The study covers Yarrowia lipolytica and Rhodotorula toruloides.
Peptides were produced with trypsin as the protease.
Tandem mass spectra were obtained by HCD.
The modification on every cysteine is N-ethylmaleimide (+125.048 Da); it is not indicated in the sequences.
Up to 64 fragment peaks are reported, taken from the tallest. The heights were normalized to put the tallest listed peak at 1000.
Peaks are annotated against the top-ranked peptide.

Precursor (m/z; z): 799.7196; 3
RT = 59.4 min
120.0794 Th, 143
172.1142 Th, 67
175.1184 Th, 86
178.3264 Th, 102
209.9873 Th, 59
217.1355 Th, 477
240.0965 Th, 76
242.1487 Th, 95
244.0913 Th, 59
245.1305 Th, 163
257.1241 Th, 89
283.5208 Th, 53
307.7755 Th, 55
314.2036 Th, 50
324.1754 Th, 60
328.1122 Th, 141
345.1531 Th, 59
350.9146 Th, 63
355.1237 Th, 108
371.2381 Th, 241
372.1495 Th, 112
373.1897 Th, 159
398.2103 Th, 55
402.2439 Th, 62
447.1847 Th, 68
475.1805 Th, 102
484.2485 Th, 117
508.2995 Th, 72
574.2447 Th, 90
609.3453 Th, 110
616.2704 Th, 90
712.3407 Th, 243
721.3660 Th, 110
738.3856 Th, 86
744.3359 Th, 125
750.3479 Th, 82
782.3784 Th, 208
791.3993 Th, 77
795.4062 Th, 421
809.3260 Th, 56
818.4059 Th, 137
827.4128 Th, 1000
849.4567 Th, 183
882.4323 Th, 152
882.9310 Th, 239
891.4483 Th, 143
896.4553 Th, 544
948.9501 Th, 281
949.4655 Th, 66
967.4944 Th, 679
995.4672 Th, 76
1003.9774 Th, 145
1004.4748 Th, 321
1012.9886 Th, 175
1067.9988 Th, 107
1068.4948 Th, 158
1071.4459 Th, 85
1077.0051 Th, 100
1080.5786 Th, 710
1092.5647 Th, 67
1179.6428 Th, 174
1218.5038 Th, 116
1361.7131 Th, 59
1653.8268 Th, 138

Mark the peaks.
Imm-F 120.0794, y1 175.1184, a2 217.1355, LQ internal 242.1487, QD internal 244.0913, b2 245.1305, QQ internal 257.1241, PDD internal 328.1122, y3 371.2381, QQD internal 372.1495, b3 373.1897, y7(2+) 398.2103, PDDF internal 475.1805, y9(2+) 484.2485, y4 508.2995, PDDFV internal 574.2447, y5 609.3453, b5 616.2704, y13(2+) 721.3660, y6 738.3856, b6 744.3359, y7 795.4062, y15-H2O(2+) 818.4059, y15(2+) 827.4128, y16-H2O(2+) 882.4323, y16-NH3(2+) 882.9310, y16(2+) 891.4483, y8 896.4553, y17(2+) 948.9501, y9 967.4944, y18-H2O(2+) 1003.9774, y18-NH3(2+) 1004.4748, y18(2+) 1012.9886, y19-H2O(2+) 1067.9988, y19-NH3(2+) 1068.4948, b9 1071.4459, y19(2+) 1077.0051, y10 1080.5786, y11 1179.6428, b10 1218.5038, y15 1653.8268

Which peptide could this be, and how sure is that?
MLQQDQPDDFVLATGETHPVR
Chance of being right: 99%